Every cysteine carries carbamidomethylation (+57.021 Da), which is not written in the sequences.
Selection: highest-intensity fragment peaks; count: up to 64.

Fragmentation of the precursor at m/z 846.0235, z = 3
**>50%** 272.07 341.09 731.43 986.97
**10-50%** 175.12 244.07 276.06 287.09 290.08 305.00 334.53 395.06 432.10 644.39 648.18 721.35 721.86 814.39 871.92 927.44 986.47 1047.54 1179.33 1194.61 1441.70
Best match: ECCDTQDSVSCFSTQSPLMKR, near certain
Chemical formula: C100H162N30O39S4; Calculated monoisotopic mass: 2535.0498 Da; Error: -0.5 ppm; Backbone bonds with an ion: 10 of 20; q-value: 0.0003; Measured neutral mass: 2535.049 Da; Residues whose order the peaks leave open: E1-C2, C3-D4, T5-Q6, S8-V9, S10-C11, S13-Q15, P17-K20
Peak identities: 175.12 = y1+, 272.07 = b2-H2O+, 290.08 = b2+, 432.10 = b3-H2O+, 644.39 = y5+, 648.18 = b5-H2O+, 721.35 = y12++, 731.43 = y6+, 814.39 = y14++, 871.92 = y15++, 927.44 = y16-NH3++, 986.47 = y17++, 1047.54 = y9+, 1194.61 = y10+, 1441.70 = y12+

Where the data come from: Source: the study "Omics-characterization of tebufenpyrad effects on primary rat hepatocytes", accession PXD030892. Species sampled: Rattus norvegicus. The study examines how the pesticide and mitochondrial complex I inhibitor tebufenpyrad affects liver cells using proteomics. Primary rat hepatocytes were exposed for 24 hours to tebufenpyrad or a DMSO solvent control in triplicate, and both cell lysates and culture media (secretome) were analysed. Digestion: trypsin. Source instrument: Q Exactive.